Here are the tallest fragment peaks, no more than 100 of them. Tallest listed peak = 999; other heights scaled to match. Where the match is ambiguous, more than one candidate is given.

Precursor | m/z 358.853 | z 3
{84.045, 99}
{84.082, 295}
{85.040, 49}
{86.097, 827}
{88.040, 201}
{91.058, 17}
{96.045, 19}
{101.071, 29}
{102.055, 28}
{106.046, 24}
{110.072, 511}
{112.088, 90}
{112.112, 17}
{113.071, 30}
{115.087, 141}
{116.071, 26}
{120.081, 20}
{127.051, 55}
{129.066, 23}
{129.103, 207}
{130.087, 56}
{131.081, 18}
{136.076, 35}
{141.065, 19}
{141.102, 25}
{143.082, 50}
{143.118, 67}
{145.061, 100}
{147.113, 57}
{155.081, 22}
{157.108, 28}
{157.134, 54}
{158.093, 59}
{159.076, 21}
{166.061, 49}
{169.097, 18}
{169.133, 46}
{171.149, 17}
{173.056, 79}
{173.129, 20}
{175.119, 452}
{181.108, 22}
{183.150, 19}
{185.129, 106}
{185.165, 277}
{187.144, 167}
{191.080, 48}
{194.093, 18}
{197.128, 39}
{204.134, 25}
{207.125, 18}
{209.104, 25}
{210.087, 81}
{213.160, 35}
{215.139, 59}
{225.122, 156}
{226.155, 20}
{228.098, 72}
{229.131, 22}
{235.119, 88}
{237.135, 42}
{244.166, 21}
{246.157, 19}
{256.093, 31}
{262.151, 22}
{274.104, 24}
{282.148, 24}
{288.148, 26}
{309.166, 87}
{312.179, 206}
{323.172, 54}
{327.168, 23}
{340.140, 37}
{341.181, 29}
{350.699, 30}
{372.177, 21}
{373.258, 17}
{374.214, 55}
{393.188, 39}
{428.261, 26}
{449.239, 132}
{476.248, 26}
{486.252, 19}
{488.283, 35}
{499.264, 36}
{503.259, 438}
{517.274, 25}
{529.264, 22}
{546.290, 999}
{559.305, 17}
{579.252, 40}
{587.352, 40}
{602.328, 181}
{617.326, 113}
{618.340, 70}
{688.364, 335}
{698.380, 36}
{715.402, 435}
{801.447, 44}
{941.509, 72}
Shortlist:
  DGTLAAPHHR: 99%
PTMs: none | Matched intensity: 59% | Cleavages seen: 8 of 9 | Observed mass: 1073.537 Da | Residues the ladder does not order: D1-G2
What each peak is: 175.119: y1, 312.179: y2, 449.239: y3, 225.122: y3++, 546.290: y4, 617.326: y5, 309.166: y5++, 688.364: y6, 801.447: y7, 173.056: b2, 274.104: b3, 529.264: b6, 157.108: y1-H2O, 158.093: y1-NH3, 941.509: y9-H2O, 256.093: b3-H2O, 88.040: a1, 145.061: a2, 115.087: internal AA-CO, 131.081: internal GT-CO, 141.065: internal GT-H2O, 141.102: internal AP-CO, 143.082: internal AA, 157.134: internal LA-CO, 159.076: internal GT, 169.097: internal AP, 185.129: internal LA, 187.144: internal TL-CO, 197.128: internal TL-H2O, 207.125: internal PH-CO, 215.139: internal TL, 235.119: internal PH, 372.177: internal PHH, 86.097: immonium L/I, 110.072: immonium H, 112.088: immonium R-NH3

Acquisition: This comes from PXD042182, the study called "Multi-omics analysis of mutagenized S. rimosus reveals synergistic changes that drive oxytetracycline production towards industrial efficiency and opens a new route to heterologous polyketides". The sample was prepared from Streptomyces rimosus subsp. rimosus. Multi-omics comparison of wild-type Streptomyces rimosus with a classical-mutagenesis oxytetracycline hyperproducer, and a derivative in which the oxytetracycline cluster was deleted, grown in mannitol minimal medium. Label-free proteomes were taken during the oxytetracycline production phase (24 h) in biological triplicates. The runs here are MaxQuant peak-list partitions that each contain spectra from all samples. Experimental condition: material: cells. The digesting enzyme was trypsin. Measured on Q Exactive HF. Multiply charged fragments may be listed at their singly charged m/z, since the data were charge-deconvoluted.